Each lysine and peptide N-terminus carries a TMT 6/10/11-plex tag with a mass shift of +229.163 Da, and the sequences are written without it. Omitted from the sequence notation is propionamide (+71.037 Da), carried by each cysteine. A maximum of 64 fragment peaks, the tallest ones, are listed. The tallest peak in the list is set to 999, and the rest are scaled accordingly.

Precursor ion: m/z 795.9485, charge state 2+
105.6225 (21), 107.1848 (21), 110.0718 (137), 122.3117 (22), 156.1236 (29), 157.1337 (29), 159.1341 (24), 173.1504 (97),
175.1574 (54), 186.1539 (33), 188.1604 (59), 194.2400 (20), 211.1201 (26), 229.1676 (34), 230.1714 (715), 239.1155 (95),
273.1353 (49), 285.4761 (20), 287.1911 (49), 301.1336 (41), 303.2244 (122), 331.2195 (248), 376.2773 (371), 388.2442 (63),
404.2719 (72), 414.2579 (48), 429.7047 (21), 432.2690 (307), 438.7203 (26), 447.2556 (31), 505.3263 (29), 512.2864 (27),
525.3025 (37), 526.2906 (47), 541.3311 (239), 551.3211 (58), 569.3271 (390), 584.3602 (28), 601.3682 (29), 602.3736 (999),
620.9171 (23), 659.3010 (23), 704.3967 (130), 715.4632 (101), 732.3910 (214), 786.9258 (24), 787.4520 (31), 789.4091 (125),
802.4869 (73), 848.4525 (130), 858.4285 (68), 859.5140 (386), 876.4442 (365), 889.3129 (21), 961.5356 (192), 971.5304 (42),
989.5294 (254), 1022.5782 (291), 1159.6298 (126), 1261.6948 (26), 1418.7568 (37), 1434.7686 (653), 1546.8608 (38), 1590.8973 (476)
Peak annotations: Imm-H at 110.0718; int TH-CO at 211.1201; intact tag at 230.1714; int TH at 239.1155; int HY-CO at 273.1353; int HY at 301.1336; a1 at 303.2244; b1 at 331.2195; y1 at 376.2773; a2 at 404.2719; b2-H2O at 414.2579; b2 at 432.2690; b6++ at 438.7203; y2 at 505.3263; a3 at 541.3311; b3-H2O at 551.3211; b3 at 569.3271; y3-H2O at 584.3602; y3 at 602.3736; a4 at 704.3967; y4 at 715.4632; b4 at 732.3910; b5 at 789.4091; y5 at 802.4869; a6 at 848.4525; b6-H2O at 858.4285; y6 at 859.5140; b6 at 876.4442; a7 at 961.5356; b7-H2O at 971.5304; b7 at 989.5294; y7 at 1022.5782; y8 at 1159.6298; precursor at 1590.8973
Possible peptides:
1. TTHYGSLPQ(+0.98)K (0.99)
Mods: deamidation on Q9
Formula: C66[13C]8H117N15[15N]2O21
Precursor mass error: +0.3 ppm
Bond coverage: 9 of 9
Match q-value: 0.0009
Protein: Myelin basic protein (Mbp, P04370)
Residues: 196-205
Precursor neutral mass: 1589.882 Da
Order taken from the database: none

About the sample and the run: Species sampled: Mus musculus. Experimental condition: material: brain myelin; mixed conditions: wild type and FA2H knockout at 6, 13 and 17 months. Cleaved with trypsin. Acquisition was done on LTQ Orbitrap Velos. Note that fragments of known charge are reported as if singly charged.